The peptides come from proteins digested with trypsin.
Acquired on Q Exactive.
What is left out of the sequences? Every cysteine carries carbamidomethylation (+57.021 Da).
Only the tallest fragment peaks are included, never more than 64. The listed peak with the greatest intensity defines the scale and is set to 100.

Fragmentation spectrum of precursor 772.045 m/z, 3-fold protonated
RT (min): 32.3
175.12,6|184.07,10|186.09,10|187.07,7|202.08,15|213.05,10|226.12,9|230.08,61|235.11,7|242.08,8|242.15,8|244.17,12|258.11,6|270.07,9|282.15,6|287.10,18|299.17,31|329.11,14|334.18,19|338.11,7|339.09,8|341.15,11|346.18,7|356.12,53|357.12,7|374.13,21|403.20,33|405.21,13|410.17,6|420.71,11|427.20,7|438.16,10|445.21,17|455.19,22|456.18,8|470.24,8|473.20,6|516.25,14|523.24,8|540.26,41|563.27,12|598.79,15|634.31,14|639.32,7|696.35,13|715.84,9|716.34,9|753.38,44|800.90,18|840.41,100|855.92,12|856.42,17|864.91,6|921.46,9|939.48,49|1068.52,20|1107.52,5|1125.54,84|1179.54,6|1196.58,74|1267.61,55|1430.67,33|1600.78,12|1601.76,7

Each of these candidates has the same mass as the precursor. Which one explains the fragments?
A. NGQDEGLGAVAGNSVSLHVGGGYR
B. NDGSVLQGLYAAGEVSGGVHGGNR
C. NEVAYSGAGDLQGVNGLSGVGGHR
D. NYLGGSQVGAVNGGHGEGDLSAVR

Choose B, NDGSVLQGLYAAGEVSGGVHGGNR. b and y ion matches: 1 for A, 26 for B, 1 for C and 1 for D.

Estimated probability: 99%
Peaks accounted for: 840.41: y9, 1125.54: y12, 1196.58: y13, 230.08: b2, 1267.61: y14, 356.12: b4-H2O, 939.48: y10, 753.38: y8, 540.26: y5, 403.20: y4, 1430.67: y15, 299.17: internal LQG, 455.19: b5-H2O, 374.13: b4, 1068.52: y11, 334.18: internal GLY, 287.10: b3, 800.90: y17²⁺, 856.42: y18-H2O²⁺ isotope, 445.21: a5, 598.79: y13²⁺, 202.08: a2, 634.31: y14²⁺, 696.35: y7, 405.21: internal GLYA, 855.92: y18-H2O²⁺, 1600.78: y17, 563.27: y12²⁺, 420.71: y9²⁺, 213.05: b2-NH3, 186.09: internal QG, 716.34: y15²⁺ isotope, 715.84: y15²⁺, 270.07: b3-NH3, 921.46: y19²⁺, 242.15: internal LQ, 470.24: y10²⁺, 235.11: internal YA, 187.07: internal GE, 346.18: y3, 1179.54: y13-NH3, 473.20: b5, 175.12: y1, 258.11: internal AGE, 1107.52: y12-H2O